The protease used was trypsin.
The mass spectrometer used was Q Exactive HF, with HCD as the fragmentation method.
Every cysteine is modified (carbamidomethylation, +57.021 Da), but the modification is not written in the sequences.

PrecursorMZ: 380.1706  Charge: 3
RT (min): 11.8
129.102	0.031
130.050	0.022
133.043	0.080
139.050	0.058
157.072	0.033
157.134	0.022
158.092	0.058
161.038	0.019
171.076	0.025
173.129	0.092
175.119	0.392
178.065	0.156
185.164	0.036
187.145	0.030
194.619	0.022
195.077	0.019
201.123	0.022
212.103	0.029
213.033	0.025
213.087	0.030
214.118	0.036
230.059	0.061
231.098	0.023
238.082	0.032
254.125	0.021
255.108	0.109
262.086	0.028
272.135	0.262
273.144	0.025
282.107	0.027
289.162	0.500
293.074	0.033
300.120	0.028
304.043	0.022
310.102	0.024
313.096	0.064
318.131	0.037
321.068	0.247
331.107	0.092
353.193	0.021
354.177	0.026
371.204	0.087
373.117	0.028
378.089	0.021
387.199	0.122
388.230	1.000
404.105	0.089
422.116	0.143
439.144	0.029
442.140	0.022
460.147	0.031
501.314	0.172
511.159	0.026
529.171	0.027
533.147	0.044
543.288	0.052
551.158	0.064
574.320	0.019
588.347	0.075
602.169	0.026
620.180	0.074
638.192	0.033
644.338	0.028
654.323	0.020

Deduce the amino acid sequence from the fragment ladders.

Precursor record: m/z 380.1706 | charge 3+ | neutral mass 1137.490 Da.

The y ions, taken from the C-terminus, build up from water plus a proton (19.018):
y1 175.119: +156.101 = R
y2 289.162: +114.043 = N
y3 388.230: +99.068 = V
y4 501.314: +113.084 = L/I
y5 588.347: +87.033 = S
The whole peptide (MH+) lies 550.15 above the last y ion, matching a gap, not read here

The b series goes from the N-terminus, and its starting value is a proton (1.007):
b2 321.068: +320.061 = perhaps C(+57.02) + C(+57.02)
b3 422.116: +101.048 = T
b4 551.158: +129.042 = E
b5 638.192: +87.034 = S

Together the steps give <320.061>TESLVNR, with each open stretch written as its mass. Mass does not tell L from I, so L stands for either.

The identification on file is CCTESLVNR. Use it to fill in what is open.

320.061 Da is C(cam)C(cam), whose residues add up to 320.061.
The peptide's calculated mass is 1137.491 Da.

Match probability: 0.99
Matched peaks: 133.04 [a1], 158.09 [y1-NH3], 173.13 [internal SL-CO], 175.12 [y1], 194.62 [y3 2+], 201.12 [internal SL], 213.09 [internal TE-H2O], 214.12 [internal VN], 231.10 [internal TE], 262.09 [internal CT], 272.14 [y2-NH3], 289.16 [y2], 293.07 [a2], 300.12 [internal TES-H2O], 318.13 [internal TES], 321.07 [b2], 371.20 [y3-NH3], 388.23 [y3], 404.11 [b3-H2O], 422.12 [b3], 501.31 [y4], 533.15 [b4-H2O], 551.16 [b4], 588.35 [y5], 620.18 [b5-H2O], 638.19 [b5]